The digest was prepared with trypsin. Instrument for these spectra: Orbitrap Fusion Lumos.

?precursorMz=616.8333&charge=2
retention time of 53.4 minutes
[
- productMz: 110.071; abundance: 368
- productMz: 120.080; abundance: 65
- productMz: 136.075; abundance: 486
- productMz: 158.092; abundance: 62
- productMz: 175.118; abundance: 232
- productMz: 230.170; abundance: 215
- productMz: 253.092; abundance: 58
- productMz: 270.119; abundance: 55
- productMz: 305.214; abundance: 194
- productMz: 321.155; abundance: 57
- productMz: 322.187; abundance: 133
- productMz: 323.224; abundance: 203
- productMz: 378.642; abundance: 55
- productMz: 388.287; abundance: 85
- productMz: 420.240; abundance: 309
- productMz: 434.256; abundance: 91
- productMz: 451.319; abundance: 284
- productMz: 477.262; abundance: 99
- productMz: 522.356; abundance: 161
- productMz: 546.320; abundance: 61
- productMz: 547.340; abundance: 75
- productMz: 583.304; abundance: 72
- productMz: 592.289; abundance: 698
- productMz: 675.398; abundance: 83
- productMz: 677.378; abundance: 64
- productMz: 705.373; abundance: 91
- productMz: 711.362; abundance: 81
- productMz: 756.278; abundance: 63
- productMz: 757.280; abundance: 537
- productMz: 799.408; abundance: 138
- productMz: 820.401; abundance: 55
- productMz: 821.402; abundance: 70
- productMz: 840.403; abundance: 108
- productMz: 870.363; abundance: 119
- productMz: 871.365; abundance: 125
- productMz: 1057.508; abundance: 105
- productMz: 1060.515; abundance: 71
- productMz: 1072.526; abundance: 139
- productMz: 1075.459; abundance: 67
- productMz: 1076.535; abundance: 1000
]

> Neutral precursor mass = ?
By the relation M = (m/z − 1.00728) × 2, M is 1231.652 Da.

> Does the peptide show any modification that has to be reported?
Yes, it is modified: a TMTpro tag on the N-terminus.

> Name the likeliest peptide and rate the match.
1. [TMTpro]-EIQYGYR (good, 95%)

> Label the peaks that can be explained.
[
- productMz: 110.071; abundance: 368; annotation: ?
- productMz: 120.080; abundance: 65; annotation: ?
- productMz: 136.075; abundance: 486; annotation: imm Y
- productMz: 158.092; abundance: 62; annotation: y1-NH3
- productMz: 175.118; abundance: 232; annotation: y1
- productMz: 230.170; abundance: 215; annotation: ?
- productMz: 253.092; abundance: 58; annotation: ?
- productMz: 270.119; abundance: 55; annotation: ?
- productMz: 305.214; abundance: 194; annotation: intact tag
- productMz: 321.155; abundance: 57; annotation: y2-NH3
- productMz: 322.187; abundance: 133; annotation: ?
- productMz: 323.224; abundance: 203; annotation: ?
- productMz: 378.642; abundance: 55; annotation: ?
- productMz: 388.287; abundance: 85; annotation: ?
- productMz: 420.240; abundance: 309; annotation: ?
- productMz: 434.256; abundance: 91; annotation: b1
- productMz: 451.319; abundance: 284; annotation: ?
- productMz: 477.262; abundance: 99; annotation: ?
- productMz: 522.356; abundance: 161; annotation: ?
- productMz: 546.320; abundance: 61; annotation: ?
- productMz: 547.340; abundance: 75; annotation: b2
- productMz: 583.304; abundance: 72; annotation: ?
- productMz: 592.289; abundance: 698; annotation: ?
- productMz: 675.398; abundance: 83; annotation: b3
- productMz: 677.378; abundance: 64; annotation: ?
- productMz: 705.373; abundance: 91; annotation: ?
- productMz: 711.362; abundance: 81; annotation: ?
- productMz: 756.278; abundance: 63; annotation: ?
- productMz: 757.280; abundance: 537; annotation: ?
- productMz: 799.408; abundance: 138; annotation: y6
- productMz: 820.401; abundance: 55; annotation: ?
- productMz: 821.402; abundance: 70; annotation: ?
- productMz: 840.403; abundance: 108; annotation: ?
- productMz: 870.363; abundance: 119; annotation: ?
- productMz: 871.365; abundance: 125; annotation: ?
- productMz: 1057.508; abundance: 105; annotation: ?
- productMz: 1060.515; abundance: 71; annotation: ?
- productMz: 1072.526; abundance: 139; annotation: ?
- productMz: 1075.459; abundance: 67; annotation: ?
- productMz: 1076.535; abundance: 1000; annotation: ?
]

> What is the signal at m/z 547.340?
At m/z 547.340: b2, corresponding to the first 2 residues (EI), charge 1+.

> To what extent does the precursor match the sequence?
Theoretical m/z 616.8334; mass error -0.1 ppm.